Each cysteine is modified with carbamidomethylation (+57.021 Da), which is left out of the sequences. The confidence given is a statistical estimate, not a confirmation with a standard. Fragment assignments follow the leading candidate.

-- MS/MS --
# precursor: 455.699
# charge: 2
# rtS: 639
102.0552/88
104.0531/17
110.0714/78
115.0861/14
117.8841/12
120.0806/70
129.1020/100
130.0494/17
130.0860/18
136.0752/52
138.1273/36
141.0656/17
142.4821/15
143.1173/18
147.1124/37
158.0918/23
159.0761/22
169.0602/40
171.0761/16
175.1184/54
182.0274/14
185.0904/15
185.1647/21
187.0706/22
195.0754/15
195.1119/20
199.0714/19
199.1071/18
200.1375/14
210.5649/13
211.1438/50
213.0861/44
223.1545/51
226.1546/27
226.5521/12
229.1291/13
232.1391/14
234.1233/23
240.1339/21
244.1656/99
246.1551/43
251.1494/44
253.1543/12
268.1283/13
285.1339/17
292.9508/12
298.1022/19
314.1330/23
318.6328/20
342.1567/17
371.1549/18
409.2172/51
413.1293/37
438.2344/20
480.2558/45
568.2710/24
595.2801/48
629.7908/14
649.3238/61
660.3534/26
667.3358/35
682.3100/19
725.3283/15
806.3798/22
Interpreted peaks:
175.12,y(1) +R
246.16,y(2) +A
409.22,y(3) +Y
480.26,y(4) +A
595.28,y(5) +D
187.07,b(2) +EG
158.09,y(1)-NH3
229.13,y(2)-NH3
169.06,b(2)-H2O
298.10,b(3)-H2O
413.13,b(4)-H2O
102.06,a(1)
159.08,a(2)
136.08,immonium Y
Plausible peptides:
  EGEDAYAR [high, 99%]
PTMs: none; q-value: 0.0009; Neutral mass: 909.383 Da; Residues the ladder does not order: E1-G2

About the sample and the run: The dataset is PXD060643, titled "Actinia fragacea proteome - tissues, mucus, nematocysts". Sample source (organism): Actinia fragacea. Sample details: material: nematocysts; extract: SDT buffer protein extract, trypsin digest. The digest was prepared with trypsin. The measurements were made on Q Exactive HF.